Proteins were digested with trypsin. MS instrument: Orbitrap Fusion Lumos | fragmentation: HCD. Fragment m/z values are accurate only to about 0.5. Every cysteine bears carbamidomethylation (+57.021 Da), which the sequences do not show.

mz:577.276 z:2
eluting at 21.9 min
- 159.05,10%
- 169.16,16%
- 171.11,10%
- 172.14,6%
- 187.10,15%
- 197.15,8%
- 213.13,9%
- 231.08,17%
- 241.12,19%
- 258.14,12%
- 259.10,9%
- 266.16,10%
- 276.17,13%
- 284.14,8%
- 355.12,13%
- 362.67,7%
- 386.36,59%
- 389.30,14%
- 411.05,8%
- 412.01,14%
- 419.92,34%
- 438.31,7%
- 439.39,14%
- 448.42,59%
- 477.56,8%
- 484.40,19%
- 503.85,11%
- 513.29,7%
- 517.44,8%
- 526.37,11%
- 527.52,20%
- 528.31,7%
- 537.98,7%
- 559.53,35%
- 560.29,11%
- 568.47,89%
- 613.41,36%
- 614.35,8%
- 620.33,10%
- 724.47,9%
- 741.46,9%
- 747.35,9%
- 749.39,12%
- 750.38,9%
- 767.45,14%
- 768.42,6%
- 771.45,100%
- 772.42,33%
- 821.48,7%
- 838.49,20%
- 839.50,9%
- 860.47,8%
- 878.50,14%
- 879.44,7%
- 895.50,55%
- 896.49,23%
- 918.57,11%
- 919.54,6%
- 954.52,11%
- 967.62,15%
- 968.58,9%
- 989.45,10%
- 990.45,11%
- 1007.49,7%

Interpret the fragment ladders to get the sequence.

With a charge of 2+, the precursor at m/z 577.276 amounts to 1152.537 Da as a neutral molecule.

Start at 19.018 (water plus a proton) and follow the y series from the C-terminus:
y2 276.17: +257.15 = a mass that would fit A + W, or C(+57.02) + P, or E + K/Q, or R + T
y3 389.30: +113.13 = L/I
y4 526.37: +137.07 = H
y5 613.41: +87.04 = S
y6 741.46: +128.05 = K/Q
y7 838.49: +97.03 = P
y8 895.50: +57.01 = G
Delta (MH+ - last y): 258.04 = maybe E + E

b ions, from the N-terminus, starting at a proton (1.007):
b2 259.10: +258.09 = maybe E + E
b(n) 878.50: +619.40 = residues not identified by this step
Mass difference, last b ion to MH+ minus H2O: 257.03 = a mass that would fit A + W, or C(+57.02) + P, or E + K/Q, or R + T

Reading, N- to C-terminus: [258.09 Da]GP(K/Q)SHL[257.15 Da] (unresolved stretches are given as masses). L stands for leucine or isoleucine, which have the same mass.

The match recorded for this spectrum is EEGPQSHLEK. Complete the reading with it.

258.09 Da is EE, whose residues add up to 258.085.
257.15 Da is EK, whose residues add up to 257.138.
Whole peptide: calculated 1152.541 Da, measured 1152.537.

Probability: 99%
Ion assignments: 231.08 [a2], 241.12 [b2-H2O], 259.10 [b2], 276.17 [y2], 389.30 [y3], 419.92 [y7++], 448.42 [y8++], 526.37 [y4], 568.47 [precursor-H2O++], 613.41 [y5], 614.35 [y5 13C], 741.46 [y6], 747.35 [b7-H2O], 821.48 [y7-NH3], 838.49 [y7], 839.50 [y7 13C], 860.47 [b8-H2O], 878.50 [b8], 879.44 [b8 13C], 895.50 [y8], 896.49 [y8 13C], 989.45 [b9-H2O], 990.45 [b9-NH3]